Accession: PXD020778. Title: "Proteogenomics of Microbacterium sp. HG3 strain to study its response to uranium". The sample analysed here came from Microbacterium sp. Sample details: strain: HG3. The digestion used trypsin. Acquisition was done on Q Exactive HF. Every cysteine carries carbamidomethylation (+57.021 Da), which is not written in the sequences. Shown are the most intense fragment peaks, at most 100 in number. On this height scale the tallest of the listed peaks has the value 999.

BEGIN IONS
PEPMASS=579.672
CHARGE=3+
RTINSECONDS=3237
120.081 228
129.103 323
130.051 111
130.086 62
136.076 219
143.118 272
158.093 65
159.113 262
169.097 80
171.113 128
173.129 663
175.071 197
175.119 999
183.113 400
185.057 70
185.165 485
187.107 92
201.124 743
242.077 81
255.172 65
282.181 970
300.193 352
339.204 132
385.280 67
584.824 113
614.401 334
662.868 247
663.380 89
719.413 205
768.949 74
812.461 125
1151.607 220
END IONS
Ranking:
1) ISVIGVGPERDQVIVR | 0.90
Chemical formula: C76H133N23O23
Calculated monoisotopic mass: 1735.9945 Da
Cleavages seen: 7 of 15
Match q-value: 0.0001
Precursor neutral mass: 1735.994 Da
Stretches of unproven order: G5-V6, G7-D11, Q12-V15
Ion assignments:
175.12	y1
614.40	y5
584.82	y10++
662.87	y12++
719.41	y13++
768.95	y14++
812.46	y15++
201.12	b2
300.19	b3
158.09	y1-NH3
1151.61	y10-NH3
183.11	b2-H2O
282.18	b3-H2O
173.13	a2
143.12	internal-IG-CO
159.11	internal-SV-CO
169.10	internal-SV-H2O
171.11	internal-IG
187.11	internal-SV